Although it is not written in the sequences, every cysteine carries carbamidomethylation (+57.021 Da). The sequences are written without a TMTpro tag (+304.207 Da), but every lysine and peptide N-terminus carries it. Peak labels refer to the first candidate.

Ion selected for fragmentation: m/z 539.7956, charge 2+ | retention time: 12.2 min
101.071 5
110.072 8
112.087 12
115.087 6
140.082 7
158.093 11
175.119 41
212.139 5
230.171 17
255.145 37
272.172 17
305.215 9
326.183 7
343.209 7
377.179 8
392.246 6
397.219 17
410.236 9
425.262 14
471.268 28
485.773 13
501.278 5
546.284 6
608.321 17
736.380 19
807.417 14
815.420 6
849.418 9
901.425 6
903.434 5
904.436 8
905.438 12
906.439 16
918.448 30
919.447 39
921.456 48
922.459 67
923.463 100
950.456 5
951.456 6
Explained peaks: y1 +R (175.12), y2 +P (272.17), y3 +A (343.21), y4 +Q (471.27), b1 +S (392.25), b3 +SE (608.32), b4 +Q (736.38), b5 +A (807.42), y1-NH3 (158.09), y2-NH3 (255.15), y3-NH3 (326.18), immonium Q (101.07), immonium R-NH3 (112.09), intact tag (305.22)
Best candidate: SSEQAPR
Probability correct: 0.99
Molecular formula: C38[13C]7H76N12[15N]2O16; Calculated monoisotopic mass: 1077.5739 Da; Precursor mass error: +2.5 ppm; Share of listed intensity explained: 33%; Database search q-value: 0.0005; Observed mass: 1077.577 Da

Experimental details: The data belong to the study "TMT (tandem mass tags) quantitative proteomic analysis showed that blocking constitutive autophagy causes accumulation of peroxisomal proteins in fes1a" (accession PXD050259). The sample is from Arabidopsis thaliana. Conditions of this sample: material: seedlings; medium: MS solid medium. The digest was prepared with trypsin. Run on Q Exactive HF, fragmented with HCD.